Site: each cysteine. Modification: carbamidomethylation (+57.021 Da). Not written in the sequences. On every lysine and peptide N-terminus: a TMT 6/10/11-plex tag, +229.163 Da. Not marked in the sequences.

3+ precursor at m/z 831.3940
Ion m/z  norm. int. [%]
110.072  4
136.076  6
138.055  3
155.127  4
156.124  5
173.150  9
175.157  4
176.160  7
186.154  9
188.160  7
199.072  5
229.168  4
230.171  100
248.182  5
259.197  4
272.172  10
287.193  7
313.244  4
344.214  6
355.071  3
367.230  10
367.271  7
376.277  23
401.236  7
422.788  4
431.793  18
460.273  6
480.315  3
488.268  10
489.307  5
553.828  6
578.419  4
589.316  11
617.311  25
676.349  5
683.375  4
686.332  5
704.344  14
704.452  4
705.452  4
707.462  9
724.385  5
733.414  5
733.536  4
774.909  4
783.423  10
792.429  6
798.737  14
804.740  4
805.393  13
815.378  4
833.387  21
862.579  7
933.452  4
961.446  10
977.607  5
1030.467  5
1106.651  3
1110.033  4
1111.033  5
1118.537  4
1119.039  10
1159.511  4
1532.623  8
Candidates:
1) GGGSESEQS(+79.97)EEEDEKK 0.99
Modifications: phosphorylation on S9 | Molecular formula: C90[13C]12H166N22[15N]3O44P | Error: +1.2 ppm | Source protein: AP-3 complex subunit beta-2 (Ap3b2, Q9JME5) | Position in protein: 728-743 | Precursor neutral mass: 2491.160 Da
Peaks accounted for:
- 230.171: cleaved tag
- 259.197: a1+
- 287.193: b1+
- 344.214: b2+
- 367.271: y2++
- 376.277: y1+
- 401.236: b3+
- 422.788: y3-H2O++
- 431.793: y3++
- 460.273: a4+
- 488.268: b4+
- 489.307: y4++
- 553.828: y5++
- 589.316: a5+
- 617.311: b5+
- 676.349: a6+
- 686.332: b6-H2O+
- 704.344: b6+
- 733.536: y2+
- 798.737: parent-H3PO4+++
- 805.393: a7+
- 815.378: b7-H2O+
- 833.387: b7+
- 862.579: y3+
- 933.452: a8+
- 961.446: b8+
- 977.607: y4+
- 1030.467: b9-H3PO4+
- 1106.651: y5+
- 1159.511: b10-H3PO4+
- 1532.623: b13-H3PO4+

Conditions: In terms of species, the sample is from Mus musculus. Conditions of this sample: strain: C57BL/6J; material: pancreatic islets.